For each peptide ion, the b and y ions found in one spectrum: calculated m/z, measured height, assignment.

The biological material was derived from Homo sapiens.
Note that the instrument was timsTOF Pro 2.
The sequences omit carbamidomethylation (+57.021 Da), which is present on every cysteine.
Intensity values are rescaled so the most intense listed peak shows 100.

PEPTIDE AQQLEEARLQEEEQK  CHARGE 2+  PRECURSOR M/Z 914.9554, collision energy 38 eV
275.171 100 y(2)
404.214 44 y(3)
533.257 54 y(4)
662.299 38 y(5)
926.469 33 b(8)
1388.665 34 y(11)
1501.749 6 y(12)

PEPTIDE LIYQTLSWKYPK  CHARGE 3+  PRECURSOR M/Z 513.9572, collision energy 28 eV
244.166 75 y(2)
268.166 60 y(4)^2+
407.229 100 y(3)
511.787 93 y(8)^2+
535.324 60 y(4)
567.321 32 b(9)^2+
575.816 67 y(9)^2+
619.345 40 b(5)
648.853 61 b(10)^2+
657.348 88 y(10)^2+
713.890 92 y(11)^2+
721.403 50 y(5)
732.429 12 b(6)
808.435 56 y(6)
921.519 6 y(7)
1005.540 37 b(8)
1022.567 7 y(8)
1133.635 14 b(9)
1150.625 39 y(9)
1313.689 31 y(10)

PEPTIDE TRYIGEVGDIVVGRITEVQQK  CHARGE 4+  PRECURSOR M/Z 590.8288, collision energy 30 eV
258.156 15 b(2)
275.171 17 y(2)
360.687 40 b(6)^2+
403.230 16 y(3)
410.222 16 b(7)^2+
421.219 9 b(3)
496.246 18 b(9)^2+
502.298 15 y(4)
529.801 52 y(9)^2+
534.303 9 b(4)
579.336 53 y(10)^2+
591.325 37 b(5)
628.870 48 y(11)^2+
631.341 16 y(5)
685.412 14 y(12)^2+
720.367 100 b(6)
732.389 9 y(6)
742.925 18 y(13)^2+
771.436 71 y(14)^2+
819.436 37 b(7)
820.970 18 y(15)^2+
845.473 15 y(7)
876.457 10 b(8)
885.491 10 y(16)^2+
914.002 13 y(17)^2+
991.484 30 b(9)
1058.595 13 y(9)
1104.568 12 b(10)
1157.664 8 y(10)
1203.637 14 b(11)

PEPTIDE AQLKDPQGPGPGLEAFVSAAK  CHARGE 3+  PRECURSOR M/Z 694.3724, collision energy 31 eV
289.187 44 y(3)
376.219 24 y(4)
419.725 52 b(8)^2+
441.282 39 b(4)
475.287 41 y(5)
496.762 69 b(10)^2+
496.774 49 y(10)^2+
545.288 59 b(11)^2+
545.301 76 y(11)^2+
556.309 39 b(5)
573.799 67 b(12)^2+
573.811 56 y(12)^2+
622.338 100 y(13)^2+
622.356 47 y(6)
630.341 55 b(13)^2+
650.848 53 y(14)^2+
653.362 42 b(6)
693.393 36 y(7)
763.404 63 y(16)^2+
781.420 59 b(7)
820.918 50 y(17)^2+
822.436 11 y(8)
838.442 59 b(8)
853.449 41 b(17)^2+
884.965 53 y(18)^2+
935.495 44 b(9)
935.520 29 y(9)
941.507 86 y(19)^2+
992.516 19 b(10)
992.541 36 y(10)
1089.569 26 b(11)
1089.594 69 y(11)
1146.590 26 b(12)
1146.615 36 y(12)
1243.668 18 y(13)
1300.690 34 y(14)

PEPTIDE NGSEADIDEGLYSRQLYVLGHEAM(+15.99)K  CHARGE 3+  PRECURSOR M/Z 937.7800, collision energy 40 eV
365.185 74 y(3)
459.183 13 b(5)
574.210 34 b(6)
687.294 39 b(7)
688.308 57 y(6)
730.888 48 y(12)^2+
774.404 92 y(13)^2+
802.321 40 b(8)
855.935 66 y(14)^2+
900.461 68 y(8)
940.988 81 y(16)^2+
1005.509 54 y(17)^2+
1005.974 100 b(18)^2+
1063.023 84 y(18)^2+
1063.524 74 y(9)
1177.078 80 y(20)^2+
1277.118 43 y(22)^2+

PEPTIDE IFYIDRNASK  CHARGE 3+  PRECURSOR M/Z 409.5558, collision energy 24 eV
419.225 61 y(4)
483.754 100 y(8)^2+
497.261 52 b(8)^2+
557.288 77 y(9)^2+
575.326 28 y(5)
690.353 57 y(6)
803.437 54 y(7)
966.500 59 y(8)

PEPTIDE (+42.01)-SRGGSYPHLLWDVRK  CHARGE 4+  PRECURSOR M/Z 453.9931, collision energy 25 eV
201.645 87 y(3)^2+
303.214 7 y(2)
402.282 44 y(3)
442.704 56 b(8)^2+
465.282 87 y(7)^2+
487.226 100 b(5)
499.246 87 b(9)^2+
517.309 63 y(4)
533.811 68 y(8)^2+
555.788 38 b(10)^2+
582.338 73 y(9)^2+
650.289 57 b(6)
703.389 52 y(5)
706.341 49 b(12)^2+
707.385 64 y(11)^2+
816.473 26 y(6)
929.557 44 y(7)